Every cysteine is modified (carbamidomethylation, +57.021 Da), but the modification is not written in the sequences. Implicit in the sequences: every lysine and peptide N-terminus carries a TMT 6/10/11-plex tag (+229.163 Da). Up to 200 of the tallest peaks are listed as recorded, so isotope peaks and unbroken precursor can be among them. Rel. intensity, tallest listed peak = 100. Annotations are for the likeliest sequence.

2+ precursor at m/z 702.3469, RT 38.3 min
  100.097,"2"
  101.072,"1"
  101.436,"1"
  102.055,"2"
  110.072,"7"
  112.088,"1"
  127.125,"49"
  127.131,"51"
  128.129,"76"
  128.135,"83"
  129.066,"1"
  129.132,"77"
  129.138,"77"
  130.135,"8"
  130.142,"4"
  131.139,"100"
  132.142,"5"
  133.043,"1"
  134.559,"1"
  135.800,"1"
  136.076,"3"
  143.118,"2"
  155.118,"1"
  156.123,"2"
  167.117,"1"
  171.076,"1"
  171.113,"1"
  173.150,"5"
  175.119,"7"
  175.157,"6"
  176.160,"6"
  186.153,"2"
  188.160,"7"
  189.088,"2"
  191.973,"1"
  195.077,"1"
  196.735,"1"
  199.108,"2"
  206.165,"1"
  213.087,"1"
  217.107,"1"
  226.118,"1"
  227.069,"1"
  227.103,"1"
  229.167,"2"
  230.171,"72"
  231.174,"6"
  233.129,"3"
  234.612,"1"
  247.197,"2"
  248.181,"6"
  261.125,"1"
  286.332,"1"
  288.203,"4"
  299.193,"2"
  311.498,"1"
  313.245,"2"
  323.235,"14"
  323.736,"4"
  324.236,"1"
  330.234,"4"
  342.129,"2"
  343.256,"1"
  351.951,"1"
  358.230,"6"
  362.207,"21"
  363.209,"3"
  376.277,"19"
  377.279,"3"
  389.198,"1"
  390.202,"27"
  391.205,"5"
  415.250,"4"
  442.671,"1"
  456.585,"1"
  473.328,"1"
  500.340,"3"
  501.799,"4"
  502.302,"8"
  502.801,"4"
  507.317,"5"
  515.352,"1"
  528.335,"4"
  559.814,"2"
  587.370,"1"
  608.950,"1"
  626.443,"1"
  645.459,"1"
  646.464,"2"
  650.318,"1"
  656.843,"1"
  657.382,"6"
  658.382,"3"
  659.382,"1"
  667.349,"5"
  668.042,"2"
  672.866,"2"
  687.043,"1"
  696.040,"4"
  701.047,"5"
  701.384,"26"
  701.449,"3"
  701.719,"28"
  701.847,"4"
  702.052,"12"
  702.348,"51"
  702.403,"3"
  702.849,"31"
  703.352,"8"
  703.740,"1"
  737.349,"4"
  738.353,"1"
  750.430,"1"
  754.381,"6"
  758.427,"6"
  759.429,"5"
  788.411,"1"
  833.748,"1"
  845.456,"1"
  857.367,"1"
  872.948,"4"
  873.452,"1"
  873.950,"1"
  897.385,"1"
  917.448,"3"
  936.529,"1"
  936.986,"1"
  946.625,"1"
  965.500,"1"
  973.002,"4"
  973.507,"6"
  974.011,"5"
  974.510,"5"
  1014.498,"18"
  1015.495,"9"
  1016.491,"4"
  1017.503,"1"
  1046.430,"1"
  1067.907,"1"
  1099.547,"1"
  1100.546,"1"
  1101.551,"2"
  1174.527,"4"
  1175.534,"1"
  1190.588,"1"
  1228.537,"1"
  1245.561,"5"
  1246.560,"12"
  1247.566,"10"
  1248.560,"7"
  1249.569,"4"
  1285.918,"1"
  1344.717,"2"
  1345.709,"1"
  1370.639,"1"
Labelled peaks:
mz,ion
376.277,y1 +K
507.317,y2 +M
667.349,y3 +C
754.381,y4 +S
917.448,y5 +Y
1014.498,y6 +P
390.202,b1 +C
650.318,b3 +PY
737.349,b4 +S
897.385,b5 +C
362.207,a1
702.348,p++
133.043,C(cam) immonium
136.076,Y immonium
230.171,cleaved tag
127.125,tag reporter
127.131,tag reporter
128.129,tag reporter
128.135,tag reporter
129.132,tag reporter
129.138,tag reporter
130.135,tag reporter
130.142,tag reporter
131.139,tag reporter
132.142,tag reporter isotope
231.174,cleaved tag isotope
363.209,a1 isotope
377.279,y1 isotope
391.205,b1 isotope
702.849,p++ isotope
703.352,p++ 2nd isotope
738.353,b4 isotope
1015.495,y6 isotope
1016.491,y6 2nd isotope
1017.503,y6 3rd isotope
Leading candidate: CPYSCMK
Certainty: very high
Could also be: none close
Modifications: only the fixed ones
Chemical formula: C54[13C]8H100N12[15N]2O16S3
Error: -1.5 ppm
Share of listed intensity explained: 69%
Measured neutral mass: 1402.679 Da
Stretches of unproven order: none
Further peaks fit a co-eluting peptide: QGIETPEDQNDLRK (3+), giving b2 415.250, b3 528.335, y3 645.459, b4 657.382, b5 758.427, b8 1099.547

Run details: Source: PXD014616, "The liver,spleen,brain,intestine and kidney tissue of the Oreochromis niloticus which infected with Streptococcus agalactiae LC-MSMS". Sample: Oreochromis niloticus niloticus. Protein cleavage by trypsin. Spectra were acquired by HCD fragmentation; the instrument was Q Exactive.